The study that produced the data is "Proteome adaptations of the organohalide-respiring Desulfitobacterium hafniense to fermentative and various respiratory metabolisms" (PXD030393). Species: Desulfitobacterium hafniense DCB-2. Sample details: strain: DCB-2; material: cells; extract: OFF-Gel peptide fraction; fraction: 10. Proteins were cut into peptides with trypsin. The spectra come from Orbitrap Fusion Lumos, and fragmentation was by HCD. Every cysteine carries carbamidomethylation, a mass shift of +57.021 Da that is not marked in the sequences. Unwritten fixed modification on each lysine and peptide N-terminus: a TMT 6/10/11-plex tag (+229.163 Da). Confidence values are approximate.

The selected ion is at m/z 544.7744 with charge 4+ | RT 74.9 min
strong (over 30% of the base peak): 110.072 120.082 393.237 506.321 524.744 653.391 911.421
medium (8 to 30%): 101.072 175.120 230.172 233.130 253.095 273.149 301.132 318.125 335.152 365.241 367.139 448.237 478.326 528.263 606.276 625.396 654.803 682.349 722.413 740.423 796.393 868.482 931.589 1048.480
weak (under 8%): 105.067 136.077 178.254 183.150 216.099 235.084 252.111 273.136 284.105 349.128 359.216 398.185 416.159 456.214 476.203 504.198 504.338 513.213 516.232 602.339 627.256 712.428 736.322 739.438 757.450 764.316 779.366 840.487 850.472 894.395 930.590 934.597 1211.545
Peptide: YLFSQPYHDNHPLCR
Match confidence: 99%
Theoretical neutral mass: 2175.0523 Da | Mass error: +7.4 ppm | Intensity explained: 88% | Bond coverage: 14 of 14 | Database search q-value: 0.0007 | Protein match: DEAD/DEAH box helicase domain protein (Dhaf_0631, B8FV51) | Taxon: Desulfitobacterium hafniense | Observed mass: 2175.068 Da | Order not fixed by the main ion series: none
Peaks accounted for: 101.072 [imm(Q)] | 110.072 [imm(H)] | 120.082 [imm(F)] | 136.077 [imm(Y)] | 175.120 [y1] | 216.099 [int. SQ] | 230.172 [intact tag] | 252.111 [int. NH] | 253.095 [int. HD] | 273.136 [int. YH-CO] | 273.149 [y4++] | 301.132 [int. YH] | 318.125 [y2-NH3] | 335.152 [y2] | 365.241 [a1] | 367.139 [int. HDN] | 393.237 [b1] | 398.185 [int. PYH] | 416.159 [int. YHD] | 448.237 [y3] | 456.214 [y7++] | 478.326 [a2] | 504.198 [int. HDNH] | 506.321 [b2] | 513.213 [int. PYHD] | 516.232 [y8-NH3++] | 524.744 [y8++] | 528.263 [y4-NH3] | 606.276 [y9++] | 625.396 [a3] | 627.256 [int. PYHDN] | 653.391 [b3] | 654.803 [y10++] | 682.349 [y5] | 712.428 [a4] | 722.413 [b4-H2O] | 740.423 [b4] | 764.316 [int. PYHDNH] | 779.366 [y6-NH3] | 796.393 [y6] | 840.487 [a5] | 850.472 [b5-H2O] | 868.482 [b5] | 894.395 [y7-NH3] | 911.421 [y7] | 1048.480 [y8] | 1211.545 [y9]